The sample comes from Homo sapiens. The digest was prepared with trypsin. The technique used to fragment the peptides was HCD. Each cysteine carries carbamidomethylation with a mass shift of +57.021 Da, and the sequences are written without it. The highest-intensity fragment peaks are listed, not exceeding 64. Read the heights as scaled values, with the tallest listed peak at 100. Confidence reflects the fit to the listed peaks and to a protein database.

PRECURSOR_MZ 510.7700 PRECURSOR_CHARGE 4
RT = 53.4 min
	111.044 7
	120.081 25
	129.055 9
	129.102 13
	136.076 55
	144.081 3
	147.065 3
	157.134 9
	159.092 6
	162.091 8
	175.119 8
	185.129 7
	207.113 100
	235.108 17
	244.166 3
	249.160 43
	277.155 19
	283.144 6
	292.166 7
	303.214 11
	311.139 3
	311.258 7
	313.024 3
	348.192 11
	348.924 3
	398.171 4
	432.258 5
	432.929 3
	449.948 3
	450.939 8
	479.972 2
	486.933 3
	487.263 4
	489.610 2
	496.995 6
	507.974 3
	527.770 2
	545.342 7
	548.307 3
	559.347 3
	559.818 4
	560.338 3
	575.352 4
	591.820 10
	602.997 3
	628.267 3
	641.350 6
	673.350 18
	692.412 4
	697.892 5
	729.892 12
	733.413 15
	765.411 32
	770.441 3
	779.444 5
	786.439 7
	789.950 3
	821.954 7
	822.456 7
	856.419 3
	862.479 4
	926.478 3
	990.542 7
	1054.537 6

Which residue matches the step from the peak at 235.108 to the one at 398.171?
Observed 163.063, residue mass 163.063, matched to tyrosine (Y).

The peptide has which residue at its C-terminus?
Arginine (R).

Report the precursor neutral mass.
2039.051 Da, calculated as (m/z − 1.00728) × 4.

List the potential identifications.
SFYLALYKQM[+15.9949]SFLEKR
Confidence: 99%

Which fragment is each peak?
- 175.12: y1
- 303.21: y2
- 432.26: y3
- 545.34: y4
- 692.41: y5
- 779.44: y6
- 926.48: y7
- 1054.54: y8
- 527.77: y8(2+)
- 591.82: y9(2+)
- 673.35: y10(2+)
- 729.89: y11(2+)
- 486.93: y11(3+)
- 765.41: y12(2+)
- 821.95: y13(2+)
- 548.31: y13(3+)
- 235.11: b2
- 398.17: b3
- 862.48: y7-CH4SO
- 990.54: y8-CH4SO
- 559.82: y9-CH4SO(2+)
- 641.35: y10-CH4SO(2+)
- 697.89: y11-CH4SO(2+)
- 733.41: y12-CH4SO(2+)
- 789.95: y13-CH4SO(2+)
- 207.11: a2
- 157.13: LA-CO internal
- 185.13: LA internal
- 249.16: YL-CO internal
- 277.16: YL internal
- 283.14: FY-CO internal
- 292.17: YK internal
- 311.14: FY internal
- 348.19: YLA internal
- 120.08: Imm-F
- 136.08: Imm-Y
- 487.26: y11(3+) isotope
- 822.46: y13(2+) isotope